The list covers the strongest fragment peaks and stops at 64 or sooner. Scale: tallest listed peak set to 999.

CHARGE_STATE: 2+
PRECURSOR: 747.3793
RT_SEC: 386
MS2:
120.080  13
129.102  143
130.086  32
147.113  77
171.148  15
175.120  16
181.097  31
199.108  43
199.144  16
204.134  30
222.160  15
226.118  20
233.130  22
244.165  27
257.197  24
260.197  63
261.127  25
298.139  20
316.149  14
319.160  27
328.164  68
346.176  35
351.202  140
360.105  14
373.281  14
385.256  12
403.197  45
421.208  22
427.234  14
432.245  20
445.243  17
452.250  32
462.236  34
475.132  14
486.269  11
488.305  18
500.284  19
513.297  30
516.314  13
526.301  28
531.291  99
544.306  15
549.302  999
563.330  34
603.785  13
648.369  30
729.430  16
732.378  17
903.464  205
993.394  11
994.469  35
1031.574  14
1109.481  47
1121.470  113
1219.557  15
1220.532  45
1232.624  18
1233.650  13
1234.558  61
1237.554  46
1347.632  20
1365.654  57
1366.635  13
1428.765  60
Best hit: KKQDFDEDDILK
ID confidence: firm
Molecular formula: C65H104N16O24; Calculated mass: 1492.7409 Da; Mass error: +2.1 ppm; Bond coverage: 9 of 11; Measured neutral mass: 1492.744 Da
Peak annotations: 120.08 (immonium F); 129.10 (y1-H2O); 130.09 (y1-NH3); 147.11 (y1); 257.20 (b2); 260.20 (y2); 360.11 (int DED); 373.28 (y3); 385.26 (b3); 475.13 (int DEDD); 488.31 (y4); 500.28 (b4); 732.38 (y6); 994.47 (y8); 1121.47 (b9); 1219.56 (y10-H2O); 1220.53 (y10-NH3); 1234.56 (b10); 1237.55 (y10); 1347.63 (b11); 1365.65 (y11)

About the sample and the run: Protein cleavage by trypsin. The measurements were made on Orbitrap Fusion Lumos.